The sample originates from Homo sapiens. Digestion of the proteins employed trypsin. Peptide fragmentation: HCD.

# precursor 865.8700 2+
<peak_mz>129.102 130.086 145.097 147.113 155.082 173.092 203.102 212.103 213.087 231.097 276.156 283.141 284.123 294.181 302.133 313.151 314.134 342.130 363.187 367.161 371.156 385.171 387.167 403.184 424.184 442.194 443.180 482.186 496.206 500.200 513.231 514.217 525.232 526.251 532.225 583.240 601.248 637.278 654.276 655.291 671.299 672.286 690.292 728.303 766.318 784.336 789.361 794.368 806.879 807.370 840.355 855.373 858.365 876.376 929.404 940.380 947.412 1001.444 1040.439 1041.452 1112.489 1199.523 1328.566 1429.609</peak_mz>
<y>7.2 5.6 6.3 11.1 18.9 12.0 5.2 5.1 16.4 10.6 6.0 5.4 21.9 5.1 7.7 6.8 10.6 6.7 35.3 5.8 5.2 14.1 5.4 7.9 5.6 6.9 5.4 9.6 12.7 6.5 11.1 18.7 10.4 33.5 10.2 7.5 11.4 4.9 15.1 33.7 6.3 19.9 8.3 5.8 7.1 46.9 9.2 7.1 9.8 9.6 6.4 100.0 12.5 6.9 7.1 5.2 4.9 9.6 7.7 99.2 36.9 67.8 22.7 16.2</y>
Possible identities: {"ATQ(deam)TESAWAEEYSEK": "very high, 99%"}
Explained intensity: 78% | Backbone bonds with an ion: 13 of 14 | Residues the ladder does not order: A1-T2
Matched peaks:
y1-H2O	129.102
y1-NH3	130.086
a2	145.097
y1	147.113
b2-H2O	155.082
b2	173.092
internal-TQ(deam)-CO	203.102
internal-TQ(deam)-H2O	213.087
internal-TQ(deam)	231.097
y2	276.156
b3-H2O	284.123
b3	302.133
y3	363.187
b4-H2O	385.171
internal-WAE	387.167
b4	403.184
b5-H2O	514.217
y4	526.251
b5	532.225
b6-H2O	601.248
y5-H2O	637.278
y5	655.291
b7-H2O	672.286
b7	690.292
y6-H2O	766.318
y6	784.336
y7	855.373
b8-H2O	858.365
b8	876.376
b9-H2O	929.404
b9	947.412
y8	1041.452
y9	1112.489
y10	1199.523
y11	1328.566
y12	1429.609